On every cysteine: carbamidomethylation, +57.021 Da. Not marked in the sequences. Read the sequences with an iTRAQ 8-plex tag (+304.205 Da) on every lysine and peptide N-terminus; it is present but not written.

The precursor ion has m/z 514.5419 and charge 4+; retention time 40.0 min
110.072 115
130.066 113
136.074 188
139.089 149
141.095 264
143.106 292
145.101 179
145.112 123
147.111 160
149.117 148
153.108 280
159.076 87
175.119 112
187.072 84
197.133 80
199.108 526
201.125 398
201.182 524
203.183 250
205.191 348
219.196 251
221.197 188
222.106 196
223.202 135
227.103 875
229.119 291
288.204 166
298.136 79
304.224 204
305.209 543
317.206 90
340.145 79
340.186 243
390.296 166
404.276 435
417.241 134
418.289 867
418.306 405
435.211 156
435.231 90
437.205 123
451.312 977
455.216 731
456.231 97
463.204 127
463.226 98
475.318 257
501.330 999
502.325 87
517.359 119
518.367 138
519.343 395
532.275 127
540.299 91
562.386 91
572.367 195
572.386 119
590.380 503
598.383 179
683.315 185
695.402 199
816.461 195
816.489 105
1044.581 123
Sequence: LTAPELDIDANFK
Conf.: very high
Formula: C79[13C]14H151N21[15N]2O28
Calculated monoisotopic mass: 2054.1509 Da
Matched intensity: 35%
Bonds covered: 7 of 12
Protein match: Titin (TTN, A0ABI8A553)
Location: 30495-30507
Organism: Felis catus
Precursor neutral mass: 2054.138 Da
Order not shown by the fragments: P4-E5, L6-D7, I8-N11
Peak assignments:
110.072 115 ?
130.066 113 ?
136.074 188 ?
139.089 149 ?
141.095 264 ?
143.106 292 ?
145.101 179 ?
145.112 123 ?
147.111 160 ?
149.117 148 ?
153.108 280 ?
159.076 87 ?
175.119 112 ?
187.072 84 ?
197.133 80 ?
199.108 526 ?
201.125 398 ?
201.182 524 ?
203.183 250 ?
205.191 348 ?
219.196 251 ?
221.197 188 ?
222.106 196 ?
223.202 135 ?
227.103 875 ?
229.119 291 ?
288.204 166 ?
298.136 79 int. APE
304.224 204 ?
305.209 543 tag ion
317.206 90 ?
340.145 79 ?
340.186 243 int. PEL
390.296 166 a1
404.276 435 ?
417.241 134 ?
418.289 867 b1
418.306 405 ?
435.211 156 ?
435.231 90 ?
437.205 123 ?
451.312 977 y1
455.216 731 ?
456.231 97 ?
463.204 127 ?
463.226 98 ?
475.318 257 ?
501.330 999 b2-H2O
502.325 87 ?
517.359 119 ?
518.367 138 ?
519.343 395 b2
532.275 127 ?
540.299 91 ?
562.386 91 a3
572.367 195 b3-H2O
572.386 119 ?
590.380 503 b3
598.383 179 y2
683.315 185 ?
695.402 199 y3-NH3
816.461 195 b5
816.489 105 ?
1044.581 123 b7

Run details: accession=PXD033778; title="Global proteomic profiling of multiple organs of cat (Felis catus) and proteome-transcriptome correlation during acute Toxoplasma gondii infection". The sample derives from Felis catus. Sample conditions: time: 7 days post-infection. Digestion protease: trypsin. Note that the instrument was TripleTOF 5600.